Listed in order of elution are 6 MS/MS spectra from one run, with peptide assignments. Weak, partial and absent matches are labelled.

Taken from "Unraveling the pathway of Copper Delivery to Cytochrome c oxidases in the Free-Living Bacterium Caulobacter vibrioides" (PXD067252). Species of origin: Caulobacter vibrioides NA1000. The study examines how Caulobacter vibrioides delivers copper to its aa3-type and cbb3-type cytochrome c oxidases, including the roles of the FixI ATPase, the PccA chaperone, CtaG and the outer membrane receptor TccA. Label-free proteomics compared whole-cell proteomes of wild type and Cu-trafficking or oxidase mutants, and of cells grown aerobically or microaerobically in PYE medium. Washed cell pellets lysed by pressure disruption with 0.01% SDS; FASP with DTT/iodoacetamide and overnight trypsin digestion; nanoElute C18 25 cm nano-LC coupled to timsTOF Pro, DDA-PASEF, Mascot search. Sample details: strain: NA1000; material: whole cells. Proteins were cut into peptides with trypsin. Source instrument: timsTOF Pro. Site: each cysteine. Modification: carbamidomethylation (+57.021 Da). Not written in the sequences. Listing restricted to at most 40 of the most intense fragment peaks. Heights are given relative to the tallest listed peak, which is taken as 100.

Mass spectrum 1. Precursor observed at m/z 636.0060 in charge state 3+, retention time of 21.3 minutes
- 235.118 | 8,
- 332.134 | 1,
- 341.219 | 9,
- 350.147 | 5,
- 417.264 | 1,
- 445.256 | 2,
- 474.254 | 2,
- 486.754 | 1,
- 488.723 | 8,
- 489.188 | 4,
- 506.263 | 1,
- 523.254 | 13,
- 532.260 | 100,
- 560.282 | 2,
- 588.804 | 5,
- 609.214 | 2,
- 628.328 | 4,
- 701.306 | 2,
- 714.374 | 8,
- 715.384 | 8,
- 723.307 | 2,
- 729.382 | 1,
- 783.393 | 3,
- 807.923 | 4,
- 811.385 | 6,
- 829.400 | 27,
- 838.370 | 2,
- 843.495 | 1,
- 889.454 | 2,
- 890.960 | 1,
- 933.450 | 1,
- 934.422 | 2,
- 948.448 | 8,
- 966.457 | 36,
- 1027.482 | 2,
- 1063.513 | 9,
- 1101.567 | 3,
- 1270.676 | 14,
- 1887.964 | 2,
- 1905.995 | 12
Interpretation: KYSAANGIEEKPISAEAK
Chance of being right: 0.60
Not ruled out: none close
Matched peaks:
843.495 → y8
1101.567 → y10
807.923 → y16^2+
889.454 → y17^2+
1063.513 → b10
532.260 → b10^2+
523.254 → b10-H2O^2+
1905.995 → precursor

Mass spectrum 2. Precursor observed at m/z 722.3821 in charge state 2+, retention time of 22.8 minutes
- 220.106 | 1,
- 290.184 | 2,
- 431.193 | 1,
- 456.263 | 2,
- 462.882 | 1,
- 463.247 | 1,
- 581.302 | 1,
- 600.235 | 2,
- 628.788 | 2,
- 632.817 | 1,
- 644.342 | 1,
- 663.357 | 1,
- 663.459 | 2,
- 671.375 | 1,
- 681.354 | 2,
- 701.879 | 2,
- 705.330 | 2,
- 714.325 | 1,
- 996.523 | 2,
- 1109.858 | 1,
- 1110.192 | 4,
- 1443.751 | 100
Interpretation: RGIEAAQAGAACLR
Chance of being right: 0.60
Not ruled out: none close
Matched peaks:
456.263 → b4
463.247 → b10^2+
996.523 → b11
581.302 → b6-NH3
1443.751 → precursor

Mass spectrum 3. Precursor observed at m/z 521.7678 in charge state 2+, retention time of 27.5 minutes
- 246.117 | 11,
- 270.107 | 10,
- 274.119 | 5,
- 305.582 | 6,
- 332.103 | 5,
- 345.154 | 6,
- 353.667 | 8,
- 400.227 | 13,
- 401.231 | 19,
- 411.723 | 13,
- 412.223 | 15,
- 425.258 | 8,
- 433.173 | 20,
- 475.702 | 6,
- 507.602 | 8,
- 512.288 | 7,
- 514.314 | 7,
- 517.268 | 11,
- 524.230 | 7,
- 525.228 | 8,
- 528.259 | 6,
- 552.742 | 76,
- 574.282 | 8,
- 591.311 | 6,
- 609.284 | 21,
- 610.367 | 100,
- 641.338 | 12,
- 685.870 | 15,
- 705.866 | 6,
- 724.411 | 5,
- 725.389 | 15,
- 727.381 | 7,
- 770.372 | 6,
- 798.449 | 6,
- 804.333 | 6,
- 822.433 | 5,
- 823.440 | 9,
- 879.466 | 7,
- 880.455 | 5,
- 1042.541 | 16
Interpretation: YGPDPLGAPR
Chance of being right: 0.99
Not ruled out: none close
Calculated monoisotopic mass: 1041.5243 Da
Species: Caulobacter vibrioides
Order taken from the database: P5-L6, G7-R10
Matched peaks:
400.227 → y4
610.367 → y6
725.389 → y7
822.433 → y8
411.723 → y8^2+
879.466 → y9
433.173 → b4
270.107 → internal GPD

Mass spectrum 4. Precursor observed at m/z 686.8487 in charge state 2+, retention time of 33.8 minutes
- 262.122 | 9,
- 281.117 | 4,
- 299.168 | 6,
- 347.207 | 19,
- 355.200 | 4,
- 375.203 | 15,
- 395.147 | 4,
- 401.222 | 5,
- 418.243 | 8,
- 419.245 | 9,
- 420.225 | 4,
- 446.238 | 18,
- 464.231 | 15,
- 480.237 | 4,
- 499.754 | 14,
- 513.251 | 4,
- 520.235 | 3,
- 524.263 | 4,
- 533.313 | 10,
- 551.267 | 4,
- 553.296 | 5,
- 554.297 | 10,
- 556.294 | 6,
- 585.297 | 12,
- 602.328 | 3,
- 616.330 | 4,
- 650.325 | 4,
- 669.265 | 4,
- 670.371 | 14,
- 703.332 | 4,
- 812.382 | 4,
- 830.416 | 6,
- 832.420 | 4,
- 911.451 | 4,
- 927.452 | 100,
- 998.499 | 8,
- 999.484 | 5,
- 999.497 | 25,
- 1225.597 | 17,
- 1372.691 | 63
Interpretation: FGGLAPCHLCLK
Chance of being right: 0.99
Not ruled out: none close
Calculated monoisotopic mass: 1371.6791 Da
Species: Caulobacter vibrioides
Order taken from the database: C10-K12
Matched peaks:
420.225 → y3
533.313 → y4
670.371 → y5
830.416 → y6
927.452 → y7
464.231 → y7^2+
998.499 → y8
499.754 → y8^2+
556.294 → y9^2+
1225.597 → y11
262.122 → b3
375.203 → b4
446.238 → b5
703.332 → b7
347.207 → a4
418.243 → a5
1372.691 → precursor
524.263 → internal HLCL

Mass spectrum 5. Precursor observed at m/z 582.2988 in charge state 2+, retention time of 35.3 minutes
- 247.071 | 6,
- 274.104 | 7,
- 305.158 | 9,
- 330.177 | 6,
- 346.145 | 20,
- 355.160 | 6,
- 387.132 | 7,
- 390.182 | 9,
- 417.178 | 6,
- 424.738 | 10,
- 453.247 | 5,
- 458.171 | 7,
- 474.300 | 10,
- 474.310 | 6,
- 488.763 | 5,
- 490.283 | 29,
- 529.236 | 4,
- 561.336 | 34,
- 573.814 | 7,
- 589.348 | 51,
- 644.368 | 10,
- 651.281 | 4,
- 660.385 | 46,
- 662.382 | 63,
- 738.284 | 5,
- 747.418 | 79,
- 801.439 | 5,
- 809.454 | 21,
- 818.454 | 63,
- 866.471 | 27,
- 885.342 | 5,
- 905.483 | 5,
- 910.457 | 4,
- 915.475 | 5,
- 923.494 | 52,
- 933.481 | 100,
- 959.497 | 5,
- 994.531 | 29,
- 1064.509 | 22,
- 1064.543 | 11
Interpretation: VMDASAVALMR
Chance of being right: 0.99
Not ruled out: none close
Calculated monoisotopic mass: 1162.5839 Da
Species: Caulobacter vibrioides
Order taken from the database: V1-M2, A8-R11
Matched peaks:
490.283 → y4
589.348 → y5
660.385 → y6
747.418 → y7
818.454 → y8
933.481 → y9
346.145 → b3
417.178 → b4
915.475 → y9-H2O
274.104 → internal DAS
Likely also present: GLAGGFTSSIVR/2 at m/z 582.82, with y4 474.300, y5 561.336, y6 662.382, y7 809.454, y8 866.471, y9 923.494, y10 994.531

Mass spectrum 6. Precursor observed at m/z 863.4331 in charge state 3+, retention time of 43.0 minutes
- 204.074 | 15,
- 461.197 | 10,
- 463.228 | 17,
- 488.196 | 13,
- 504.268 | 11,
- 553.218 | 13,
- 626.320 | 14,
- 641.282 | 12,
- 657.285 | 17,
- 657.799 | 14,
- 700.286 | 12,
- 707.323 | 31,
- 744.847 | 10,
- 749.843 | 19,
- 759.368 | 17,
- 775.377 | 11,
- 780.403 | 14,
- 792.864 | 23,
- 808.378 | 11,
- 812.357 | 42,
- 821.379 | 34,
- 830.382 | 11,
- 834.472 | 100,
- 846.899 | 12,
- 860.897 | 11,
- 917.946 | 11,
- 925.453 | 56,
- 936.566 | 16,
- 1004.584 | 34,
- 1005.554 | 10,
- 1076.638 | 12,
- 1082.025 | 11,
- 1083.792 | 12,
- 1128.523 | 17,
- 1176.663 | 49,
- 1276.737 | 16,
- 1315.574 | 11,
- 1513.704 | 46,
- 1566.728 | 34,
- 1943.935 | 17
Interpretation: HM[+15.9949]PTDTIISDDAVTAGLPIFTQTK
Chance of being right: 0.90
Not ruled out: none close
Calculated monoisotopic mass: 2587.2840 Da
Species: Caulobacter vibrioides
Order taken from the database: H1-I7, S9-A12, P18-K24
Matched peaks:
834.472 → y7
1004.584 → y9
1176.663 → y11
812.357 → b7
925.453 → b8
463.228 → b8^2+
657.285 → b12^2+
1513.704 → b14
792.864 → b15^2+
821.379 → b16^2+
780.403 → y15-NH3^2+
1566.728 → b15-H2O